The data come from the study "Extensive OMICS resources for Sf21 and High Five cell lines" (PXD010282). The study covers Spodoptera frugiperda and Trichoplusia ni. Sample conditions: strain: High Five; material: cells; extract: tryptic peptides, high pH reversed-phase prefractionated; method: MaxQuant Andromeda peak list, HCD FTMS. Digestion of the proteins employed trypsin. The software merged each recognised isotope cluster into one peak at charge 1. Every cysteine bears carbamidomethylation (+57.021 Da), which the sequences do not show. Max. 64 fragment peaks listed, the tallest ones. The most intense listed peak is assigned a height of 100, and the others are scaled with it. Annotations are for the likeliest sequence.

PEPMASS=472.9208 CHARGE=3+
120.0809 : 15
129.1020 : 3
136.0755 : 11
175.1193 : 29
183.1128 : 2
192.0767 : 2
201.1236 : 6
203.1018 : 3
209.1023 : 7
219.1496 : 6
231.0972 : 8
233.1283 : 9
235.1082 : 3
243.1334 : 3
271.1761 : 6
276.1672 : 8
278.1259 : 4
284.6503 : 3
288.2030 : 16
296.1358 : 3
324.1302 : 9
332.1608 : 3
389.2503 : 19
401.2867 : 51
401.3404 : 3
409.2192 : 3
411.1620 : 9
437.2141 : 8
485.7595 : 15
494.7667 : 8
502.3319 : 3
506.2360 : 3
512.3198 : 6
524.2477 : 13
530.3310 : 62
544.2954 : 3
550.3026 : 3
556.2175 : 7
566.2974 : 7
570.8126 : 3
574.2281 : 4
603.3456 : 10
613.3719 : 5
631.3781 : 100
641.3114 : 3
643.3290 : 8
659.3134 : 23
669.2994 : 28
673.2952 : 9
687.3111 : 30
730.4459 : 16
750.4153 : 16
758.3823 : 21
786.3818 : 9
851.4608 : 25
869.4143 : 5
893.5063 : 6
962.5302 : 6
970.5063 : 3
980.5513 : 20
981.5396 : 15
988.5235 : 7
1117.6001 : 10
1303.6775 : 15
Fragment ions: 136.0755 = imm Y, 175.1193 = y_1, 201.1236 = a_2, 203.1018 = TE-CO internal, 209.1023 = AH internal, 231.0972 = TE internal, 243.1334 = EL internal, 271.1761 = y_2-NH3, 278.1259 = AHS-H2O internal, 288.2030 = y_2, 296.1358 = AHS internal, 324.1302 = DAH internal, 401.2867 = y_3, 409.2192 = a_4, 411.1620 = DAHS internal, 437.2141 = b_4, 506.2360 = b_5-H2O, 512.3198 = y_4-H2O, 524.2477 = b_5, 530.3310 = y_4, 550.3026 = y_9-H2O 2+, 613.3719 = y_5-H2O, 631.3781 = y_5, 643.3290 = y_11-H2O 2+, 659.3134 = a_6, 669.2994 = b_6-H2O, 687.3111 = b_6, 730.4459 = y_6, 758.3823 = a_7, 786.3818 = b_7, 869.4143 = b_8-H2O, 893.5063 = y_7, 962.5302 = y_8-H2O, 980.5513 = y_8, 1117.6001 = y_9, 1303.6775 = y_11
Best candidate: LDAHSYVTELIR
Reliability: almost certain, 99%
Also possible: n/a
Mods: none
Backbone bonds with an ion: 10 of 11
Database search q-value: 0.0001
Source protein: Uncharacterized protein LOC113494601 isoform X1 (LOC113494601, A0A7E5VKL8)
Protein's organism: Trichoplusia ni
Observed mass: 1415.741 Da